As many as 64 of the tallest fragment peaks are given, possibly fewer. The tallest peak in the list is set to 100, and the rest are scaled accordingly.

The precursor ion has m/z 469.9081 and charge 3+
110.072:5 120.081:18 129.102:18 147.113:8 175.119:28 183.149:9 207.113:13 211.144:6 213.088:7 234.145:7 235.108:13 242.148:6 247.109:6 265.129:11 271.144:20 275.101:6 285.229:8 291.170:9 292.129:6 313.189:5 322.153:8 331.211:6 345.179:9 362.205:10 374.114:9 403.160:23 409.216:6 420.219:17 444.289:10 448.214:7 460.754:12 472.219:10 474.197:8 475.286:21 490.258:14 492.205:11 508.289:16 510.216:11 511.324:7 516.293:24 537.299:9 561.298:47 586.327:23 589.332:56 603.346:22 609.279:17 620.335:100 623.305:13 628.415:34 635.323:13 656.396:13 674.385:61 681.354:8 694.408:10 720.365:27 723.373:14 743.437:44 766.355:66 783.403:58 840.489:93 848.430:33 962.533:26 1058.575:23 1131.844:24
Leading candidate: EYQAELAQLQSK, near certain, 99%
Monoisotopic mass: 1406.7042 Da
Mass error: -1.2 ppm
Share of listed intensity explained: 18%
Cleavages seen: 7 of 11
Source protein: Chloroplast nucleosome assembly protein-like (cnapl, A2BCY1)
Position in protein: 105-116
Order not shown by the fragments: E1-A4, E5-L6
Fragment annotation:
y6: 674.385
y5-NH3: 586.327
b3-H2O: 403.160
y5: 603.346
y4: 475.286
y1-H2O: 129.102
b4: 492.205
y3: 362.205
y3-NH3: 345.179
b4-H2O: 474.197
y1: 147.113
y2: 234.145
b2-H2O: 275.101

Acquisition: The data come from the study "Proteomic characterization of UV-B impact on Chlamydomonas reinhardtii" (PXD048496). The sample material stems from Chlamydomonas reinhardtii. The sample: material: cells, membrane-enriched pellet; treatment: UV-B; time: 16 h; medium: High Salt Medium. The proteins had been digested by trypsin. MS instrument: Q Exactive HF.